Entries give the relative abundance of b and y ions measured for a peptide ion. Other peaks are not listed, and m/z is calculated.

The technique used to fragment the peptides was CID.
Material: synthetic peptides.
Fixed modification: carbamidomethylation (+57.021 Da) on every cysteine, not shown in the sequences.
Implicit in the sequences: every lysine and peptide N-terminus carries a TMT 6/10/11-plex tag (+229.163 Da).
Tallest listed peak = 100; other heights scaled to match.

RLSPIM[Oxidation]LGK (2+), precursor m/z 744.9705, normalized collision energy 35
342.224 | 2 [b(4)²⁺]
376.276 | 60 [y(1)]
386.271 | 100 [b(1)]
403.754 | 1 [y(5)²⁺]
433.297 | 82 [y(2)]
472.283 | 10 [b(6)²⁺]
499.355 | 27 [b(2)]
528.826 | 4 [b(7)²⁺]
546.381 | 58 [y(3)]
552.338 | 2 [y(8)²⁺]
557.336 | 11 [b(8)²⁺]
586.387 | 74 [b(3)]
683.440 | 36 [b(4)]
693.417 | 33 [y(4)]
796.524 | 44 [b(5)]
806.501 | 6 [y(5)]
903.553 | 60 [y(6)]
943.560 | 30 [b(6)]
990.586 | 38 [y(7)]
1056.644 | 27 [b(7)]
1103.670 | 75 [y(8)]
1113.665 | 40 [b(8)]

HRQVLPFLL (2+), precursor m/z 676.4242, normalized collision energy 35
245.186 | 11 [y(2)]
367.229 | 6 [b(1)]
375.732 | 7 [b(4)²⁺]
432.274 | 22 [b(5)²⁺]
480.801 | 24 [b(6)²⁺]
489.307 | 14 [y(4)]
523.330 | 3 [b(2)]
554.335 | 100 [b(7)²⁺]
602.391 | 8 [y(5)]
610.877 | 78 [b(8)²⁺]
651.389 | 1 [b(3)]
750.457 | 8 [b(4)]
863.541 | 47 [b(5)]
985.619 | 4 [y(8)]
1107.662 | 7 [b(7)]

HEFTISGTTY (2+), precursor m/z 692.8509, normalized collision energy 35
283.129 | 14 [y(2)]
367.229 | 3 [b(1)]
384.177 | 2 [y(3)]
429.240 | 5 [b(5)²⁺]
441.198 | 1 [y(4)]
472.756 | 7 [b(6)²⁺]
496.272 | 4 [b(2)]
501.266 | 11 [b(7)²⁺]
528.230 | 19 [y(5)]
551.790 | 19 [b(8)²⁺]
602.314 | 100 [b(9)²⁺]
641.314 | 7 [y(6)]
643.340 | 9 [b(3)]
742.362 | 3 [y(7)]
744.388 | 9 [b(4)]
857.472 | 44 [b(5)]
889.430 | 2 [y(8)]
944.504 | 18 [b(6)]
1001.525 | 10 [b(7)]
1018.473 | 1 [y(9)]
1102.573 | 20 [b(8)]

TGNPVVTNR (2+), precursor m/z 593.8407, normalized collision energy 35
175.119 | 12 [y(1)]
289.162 | 5 [y(2)]
294.677 | 3 [y(5)²⁺]
331.218 | 17 [b(1)]
343.203 | 2 [y(6)²⁺]
388.239 | 11 [b(2)]
390.210 | 12 [y(3)]
489.278 | 16 [y(4)]
502.282 | 100 [b(3)]
588.346 | 3 [y(5)]
599.335 | 6 [b(4)]
685.399 | 67 [y(6)]
698.403 | 69 [b(5)]
797.472 | 80 [b(6)]
799.442 | 16 [y(7)]
856.464 | 47 [y(8)]
898.520 | 20 [b(7)]
1012.562 | 39 [b(8)]

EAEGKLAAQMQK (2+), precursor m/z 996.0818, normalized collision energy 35
359.213 | 18 [b(1)]
376.276 | 33 [y(1)]
430.250 | 13 [b(2)]
504.334 | 22 [y(2)]
559.292 | 29 [b(3)]
614.869 | 6 [b(8)²⁺]
616.314 | 4 [b(4)]
635.375 | 37 [y(3)]
678.898 | 11 [b(9)²⁺]
688.428 | 5 [y(8)²⁺]
716.939 | 96 [y(9)²⁺]
744.418 | 5 [b(10)²⁺]
763.433 | 35 [y(4)]
781.460 | 18 [y(10)²⁺]
808.448 | 20 [b(11)²⁺]
816.979 | 100 [y(11)²⁺]
834.471 | 57 [y(5)]
905.508 | 71 [y(6)]
973.572 | 60 [b(5)]
1018.592 | 42 [y(7)]
1086.656 | 39 [b(6)]
1157.693 | 47 [b(7)]
1228.730 | 35 [b(8)]
1356.789 | 44 [b(9)]
1375.850 | 8 [y(8)]
1432.871 | 46 [y(9)]
1487.829 | 22 [b(10)]
1561.914 | 7 [y(10)]
1615.888 | 34 [b(11)]
1632.951 | 20 [y(11)]

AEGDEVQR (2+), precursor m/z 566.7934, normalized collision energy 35
175.119 | 8 [y(1)]
301.207 | 6 [b(1)]
303.178 | 1 [y(2)]
402.246 | 36 [y(3)]
430.250 | 18 [b(2)]
487.271 | 5 [b(3)]
531.289 | 100 [y(4)]
602.298 | 97 [b(4)]
646.315 | 2 [y(5)]
703.337 | 22 [y(6)]
731.341 | 49 [b(5)]
830.409 | 26 [b(6)]
832.380 | 10 [y(7)]
958.468 | 22 [b(7)]